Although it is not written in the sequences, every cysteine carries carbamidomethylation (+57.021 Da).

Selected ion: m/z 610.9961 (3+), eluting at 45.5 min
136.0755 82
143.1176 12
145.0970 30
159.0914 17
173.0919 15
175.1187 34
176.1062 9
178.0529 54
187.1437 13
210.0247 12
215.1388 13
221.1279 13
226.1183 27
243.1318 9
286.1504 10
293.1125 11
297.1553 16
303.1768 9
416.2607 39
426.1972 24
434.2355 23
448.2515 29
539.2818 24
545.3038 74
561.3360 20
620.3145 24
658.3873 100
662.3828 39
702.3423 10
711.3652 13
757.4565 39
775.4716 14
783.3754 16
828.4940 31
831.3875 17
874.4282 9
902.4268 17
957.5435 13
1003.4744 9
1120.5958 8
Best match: TAPQAELYEAVLEIQR (99%)
Elemental formula: C81H131N21O27
Share of listed intensity explained: 66%
Cleavages seen: 10 of 15
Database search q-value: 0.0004
Organism: Homo sapiens
Peptide ends: one end was not made by the enzyme
Order not shown by the fragments: T1-A2, P3-L7
Ion assignments:
136.0755 → imm(Y)
145.0970 → a2+
173.0919 → b2+
175.1187 → y1+
215.1388 → int EL-CO
226.1183 → int PQ
243.1318 → int EL
286.1504 → y2-NH3+
293.1125 → int YE
297.1553 → int APQ
303.1768 → y2+
416.2607 → y3+
426.1972 → int PQAE
539.2818 → int PQAEL
545.3038 → y4+
658.3873 → y5+
702.3423 → int PQAELY
711.3652 → b7+
757.4565 → y6+
828.4940 → y7+
874.4282 → b8+
957.5435 → y8+
1003.4744 → b9+
1120.5958 → y9+

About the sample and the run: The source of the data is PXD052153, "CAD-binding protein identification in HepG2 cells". organism=Homo sapiens. The sample: strain: HepG2; material: cell lysate; genotype: stable expression of FLAG-tagged CAD; treatment: pull-down with bait FLAG-CAD; extract: anti-FLAG M2 affinity purification, on-bead tryptic digest. Peptides were produced with trypsin as the protease. How were the spectra acquired? On Q Exactive, using HCD.